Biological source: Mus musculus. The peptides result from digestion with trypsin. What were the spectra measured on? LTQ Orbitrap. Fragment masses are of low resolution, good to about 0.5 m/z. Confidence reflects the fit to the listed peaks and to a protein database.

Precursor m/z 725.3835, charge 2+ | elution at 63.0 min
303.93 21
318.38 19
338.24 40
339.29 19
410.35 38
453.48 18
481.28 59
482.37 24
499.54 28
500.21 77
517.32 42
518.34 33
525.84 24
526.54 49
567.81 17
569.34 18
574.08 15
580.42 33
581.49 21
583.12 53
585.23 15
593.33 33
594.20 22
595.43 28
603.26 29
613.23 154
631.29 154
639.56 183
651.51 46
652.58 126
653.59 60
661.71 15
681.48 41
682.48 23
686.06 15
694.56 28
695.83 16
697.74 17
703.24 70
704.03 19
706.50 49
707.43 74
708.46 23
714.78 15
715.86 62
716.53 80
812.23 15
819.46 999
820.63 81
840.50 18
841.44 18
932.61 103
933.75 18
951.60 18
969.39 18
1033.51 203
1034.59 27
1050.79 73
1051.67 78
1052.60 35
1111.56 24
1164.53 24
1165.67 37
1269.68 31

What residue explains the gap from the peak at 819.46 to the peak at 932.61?
The residue matching the gap of 113.15 is leucine or isoleucine (L/I), residue mass 113.08.

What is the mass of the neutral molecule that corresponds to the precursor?
(m/z − 1.00728) × 2 = 1448.752 Da.

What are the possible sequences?
GDMITLPAGIYHR(+6.02)
Est. probability: 0.99
Other candidates: nothing close

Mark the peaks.
481.28 [y3], 651.51 [y5], 819.46 [y7], 410.35 [y7²⁺], 932.61 [y8], 1033.51 [y9], 517.32 [y9²⁺], 639.56 [y11²⁺], 631.29 [b6], 1269.68 [b12], 500.21 [b5-H2O], 613.23 [b6-H2O], 716.53 [p-H2O²⁺], 482.37 [y3 13C], 820.63 [y7 13C], 933.75 [y8 13C], 1034.59 [y9 13C]

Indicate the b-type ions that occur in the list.
b6 and b12.

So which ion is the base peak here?
The ion observed at m/z 819.46 is y7. It represents the last 7 residues (PAGIYHR), charge 1+.